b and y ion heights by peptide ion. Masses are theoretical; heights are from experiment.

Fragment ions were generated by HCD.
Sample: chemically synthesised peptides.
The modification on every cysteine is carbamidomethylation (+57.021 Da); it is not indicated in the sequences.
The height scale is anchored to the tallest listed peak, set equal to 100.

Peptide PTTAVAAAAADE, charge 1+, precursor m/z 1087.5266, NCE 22
300.16/2.0 "b3+"
371.19/16.0 "b4+"
405.16/1.0 "y4+"
470.26/36.0 "b5+"
476.20/2.0 "y5+"
541.30/46.0 "b6+"
547.24/5.0 "y6+"
612.34/66.0 "b7+"
618.27/19.0 "y7+"
683.37/93.0 "b8+"
717.34/6.0 "y8+"
754.41/100.0 "b9+"
788.38/2.0 "y9+"
825.45/68.0 "b10+"
889.43/2.0 "y10+"
940.47/50.0 "b11+"

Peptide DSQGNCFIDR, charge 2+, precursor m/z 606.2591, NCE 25
175.12/15.0 "y1+"
203.07/14.0 "b2+"
290.15/39.0 "y2+"
331.12/7.0 "b3+"
355.67/1.0 "y5++"
388.15/9.0 "b4+"
403.23/26.0 "y3+"
412.69/1.0 "y6++"
502.19/5.0 "b5+"
505.23/35.0 "y8++"
548.75/7.0 "y9++"
550.30/31.0 "y4+"
662.22/4.0 "b6+"
710.33/29.0 "y5+"
809.29/2.0 "b7+"
824.37/22.0 "y6+"
881.39/100.0 "y7+"
922.37/2.0 "b8+"
1009.45/9.0 "y8+"

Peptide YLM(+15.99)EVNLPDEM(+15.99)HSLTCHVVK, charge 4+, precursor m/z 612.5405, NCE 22
277.15/2.0 "b2+"
424.19/2.0 "b3+"
523.58/37.0 "y13+++"
553.23/3.0 "b4+"
561.27/3.0 "y14+++"
614.30/1.0 "y10++"
652.30/6.0 "b5+"
678.82/2.0 "y11++"
724.34/5.0 "y18+++"
736.34/6.0 "y12++"
766.34/35.0 "b6+"
784.86/100.0 "y13++"
841.41/3.0 "y14++"
879.43/6.0 "b7+"
898.43/2.0 "y15++"

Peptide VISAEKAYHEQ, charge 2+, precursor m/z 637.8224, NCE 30
147.08/37.0 "y1+"
213.16/44.0 "b2+"
276.12/9.0 "y2+"
300.19/13.0 "b3+"
413.18/25.0 "y3+"
452.71/3.0 "y7++"
488.23/9.0 "y8++"
500.27/13.0 "b5+"
531.75/75.0 "y9++"
564.79/18.0 "b10++"
576.24/11.0 "y4+"
588.29/33.0 "y10++"
647.28/21.0 "y5+"
699.40/6.0 "b7+"
775.37/22.0 "y6+"
862.47/6.0 "b8+"
904.42/21.0 "y7+"
975.45/17.0 "y8+"
999.53/18.0 "b9+"
1062.49/100.0 "y9+"
1128.57/6.0 "b10+"
1175.57/4.0 "y10+"